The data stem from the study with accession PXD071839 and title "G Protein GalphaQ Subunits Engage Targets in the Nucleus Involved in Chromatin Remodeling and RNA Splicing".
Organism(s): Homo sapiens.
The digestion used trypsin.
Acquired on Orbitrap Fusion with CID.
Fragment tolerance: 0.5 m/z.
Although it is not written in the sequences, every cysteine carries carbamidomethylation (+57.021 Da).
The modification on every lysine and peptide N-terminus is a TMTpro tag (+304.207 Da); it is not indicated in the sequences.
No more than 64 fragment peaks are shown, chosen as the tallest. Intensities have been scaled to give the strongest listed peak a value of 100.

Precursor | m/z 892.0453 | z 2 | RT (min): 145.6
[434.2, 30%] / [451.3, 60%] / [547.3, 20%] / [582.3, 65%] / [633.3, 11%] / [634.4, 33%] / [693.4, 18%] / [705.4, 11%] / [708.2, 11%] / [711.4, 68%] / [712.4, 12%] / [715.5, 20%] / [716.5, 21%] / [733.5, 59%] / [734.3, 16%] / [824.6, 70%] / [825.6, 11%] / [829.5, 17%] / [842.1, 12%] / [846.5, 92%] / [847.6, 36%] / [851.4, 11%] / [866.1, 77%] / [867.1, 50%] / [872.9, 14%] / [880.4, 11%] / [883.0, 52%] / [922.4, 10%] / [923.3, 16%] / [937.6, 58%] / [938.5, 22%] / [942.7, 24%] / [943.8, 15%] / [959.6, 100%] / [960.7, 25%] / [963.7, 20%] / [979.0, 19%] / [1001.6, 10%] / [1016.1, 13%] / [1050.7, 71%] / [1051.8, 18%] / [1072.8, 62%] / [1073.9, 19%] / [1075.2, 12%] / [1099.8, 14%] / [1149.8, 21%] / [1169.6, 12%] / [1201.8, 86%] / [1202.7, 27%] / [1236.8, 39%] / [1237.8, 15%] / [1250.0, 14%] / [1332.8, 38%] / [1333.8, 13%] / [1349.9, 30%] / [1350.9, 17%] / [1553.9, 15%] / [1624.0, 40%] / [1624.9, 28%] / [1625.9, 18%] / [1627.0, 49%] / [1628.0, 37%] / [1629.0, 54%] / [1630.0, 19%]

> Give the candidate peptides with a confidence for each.
#1 ELSVLLLEMK (99%)

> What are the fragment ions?
* 959.6 = b6
* 846.5 = b5
* 1201.8 = b8
* 1050.7 = y6
* 824.6 = y4
* 711.4 = y3
* 582.3 = y2
* 1072.8 = b7
* 451.3 = y1
* 733.5 = b4
* 937.6 = y5
* 883.0 = precursor-H2O++
* 1236.8 = y8
* 1332.8 = b9
* 847.6 = b5 iso1
* 634.4 = b3
* 1349.9 = y9
* 434.2 = b1
* 1202.7 = b8 iso1
* 960.7 = b6 iso1
* 938.5 = y5 iso1
* 1149.8 = y7
* 547.3 = b2
* 715.5 = b4-H2O
* 1073.9 = b7 iso1
* 1051.8 = y6 iso1
* 693.4 = y3-H2O
* 1350.9 = y9 iso1
* 734.3 = b4 iso1
* 1237.8 = y8 iso1
* 1333.8 = b9 iso1
* 712.4 = y3 iso1
* 825.6 = y4 iso1

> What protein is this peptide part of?
Golgin subfamily B member 1 (GOLGB1, Q14789), residues 558 to 567.

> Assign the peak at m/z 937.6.
m/z 937.6: y5, the last 5 residues (LLEMK), charge 1+.

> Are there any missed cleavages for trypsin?
It has none.